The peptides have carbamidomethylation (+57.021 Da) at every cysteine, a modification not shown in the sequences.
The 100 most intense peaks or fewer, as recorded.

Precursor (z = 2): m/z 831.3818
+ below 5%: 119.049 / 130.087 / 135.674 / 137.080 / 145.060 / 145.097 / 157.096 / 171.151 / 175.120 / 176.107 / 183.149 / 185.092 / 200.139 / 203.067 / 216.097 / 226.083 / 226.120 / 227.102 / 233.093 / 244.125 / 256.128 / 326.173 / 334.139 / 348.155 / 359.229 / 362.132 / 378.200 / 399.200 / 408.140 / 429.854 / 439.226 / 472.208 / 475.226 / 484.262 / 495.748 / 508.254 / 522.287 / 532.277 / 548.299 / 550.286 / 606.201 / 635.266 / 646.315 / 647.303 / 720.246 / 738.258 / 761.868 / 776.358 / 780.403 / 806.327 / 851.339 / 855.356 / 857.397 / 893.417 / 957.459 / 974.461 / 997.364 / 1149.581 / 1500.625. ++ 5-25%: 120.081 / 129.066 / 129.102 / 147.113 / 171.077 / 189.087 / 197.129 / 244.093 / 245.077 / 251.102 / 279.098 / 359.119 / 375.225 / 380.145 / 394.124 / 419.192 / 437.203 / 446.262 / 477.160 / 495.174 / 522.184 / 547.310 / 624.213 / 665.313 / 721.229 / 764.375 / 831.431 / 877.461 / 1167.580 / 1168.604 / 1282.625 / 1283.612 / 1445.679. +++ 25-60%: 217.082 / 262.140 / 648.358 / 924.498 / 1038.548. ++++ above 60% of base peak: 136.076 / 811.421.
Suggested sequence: TDYDENIYTTAIDK
Confidence: 0.99
Could also be: nothing close
PTMs: none
Formula: C72H108N16O29
Monoisotopic mass: 1660.7468 Da
Explained intensity: 72%
Backbone bonds with an ion: 12 of 13
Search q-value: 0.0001
Assigned peaks:
147.11 y1
262.14 y2
375.23 y3
446.26 y4
547.31 y5
648.36 y6
811.42 y7
924.50 y8
1038.55 y9
1167.58 y10
1282.63 y11
1445.68 y12
217.08 b2
380.15 b3
495.17 b4
624.21 b5
738.26 b6
851.34 b7
129.10 y1-H2O
130.09 y1-NH3
244.13 y2-H2O
1149.58 y10-H2O
362.13 b3-H2O
477.16 b4-H2O
606.20 b5-H2O
720.25 b6-H2O
721.23 b6-NH3
997.36 b8-NH3
189.09 a2
216.10 internal-EN-CO
226.08 internal-EN-H2O
244.09 internal-EN
245.08 internal-DE
251.10 internal-DY-CO
279.10 internal-DY
359.12 internal-DEN
378.20 internal-IYT
394.12 internal-DYD
408.14 internal-YDE
437.20 internal-YTTA
522.18 internal-YDEN
136.08 imm. Y
137.08 imm. Y isotope

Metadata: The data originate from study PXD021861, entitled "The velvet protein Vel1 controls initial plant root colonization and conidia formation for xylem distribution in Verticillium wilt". Organism of origin: Verticillium dahliae JR2. The sample: strain: JR2; material: mycelium; medium: potato dextrose medium; time: 72 h growth; extract: GFP-Trap affinity pull-down. Digestion was done with trypsin. Analysis was carried out on Q Exactive HF. Fragment m/z values are singly charged equivalents where a charge could be assigned, and as recorded otherwise.